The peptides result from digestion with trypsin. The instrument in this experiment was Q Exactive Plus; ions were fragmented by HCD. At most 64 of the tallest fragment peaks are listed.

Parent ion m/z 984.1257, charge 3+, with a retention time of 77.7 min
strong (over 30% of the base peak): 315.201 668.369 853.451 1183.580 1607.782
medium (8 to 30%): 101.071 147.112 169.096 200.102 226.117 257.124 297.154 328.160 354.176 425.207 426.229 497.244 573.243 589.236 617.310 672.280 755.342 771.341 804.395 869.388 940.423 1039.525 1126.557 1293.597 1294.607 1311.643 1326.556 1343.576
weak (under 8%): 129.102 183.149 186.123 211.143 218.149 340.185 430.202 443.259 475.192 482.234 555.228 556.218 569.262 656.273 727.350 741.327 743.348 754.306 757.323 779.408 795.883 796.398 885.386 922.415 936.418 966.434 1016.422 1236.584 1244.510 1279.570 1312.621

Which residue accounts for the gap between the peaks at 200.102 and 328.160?
The residue mass of glutamine (Q) is 128.059, which matches the gap of 128.058.

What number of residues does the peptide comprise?
Number of residues: 29.

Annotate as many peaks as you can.
147.11 y1 +K | 218.15 y2 +A | 315.20 y3 +P | 443.26 y4 +Q | 668.37 y6 +PQ | 853.45 y8 +GQ | 1039.53 y9 +W | 1126.56 y10 +S | 1183.58 y11 +G | 1311.64 y12 +Q | 1607.78 y15 +PAQ | 804.40 y15++ | 200.10 b2 +AQ | 328.16 b3 +Q | 573.24 b6 +GGM | 741.33 b8 +PA | 869.39 b9 +Q | 1244.51 b13 | 1343.58 b14 +V | 129.10 y1-H2O | 426.23 y4-NH3 | 1294.61 y12-NH3 | 795.88 y15-NH3++ | 555.23 b6-H2O | 556.22 b6-NH3 | 1279.57 b14-CH4SO | 1326.56 b14-NH3 | 169.10 PA internal | 226.12 QP internal | 257.12 QQ internal | 297.15 PAQ internal | 354.18 QPQ internal | 482.23 QPQQ internal | 569.26 PAQQGS internal | 101.07 immonium Q

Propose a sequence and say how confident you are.
AQQGGMPAQGGM(+15.99)NVPAQQGSWGQPQQPAK
Confidence: 0.95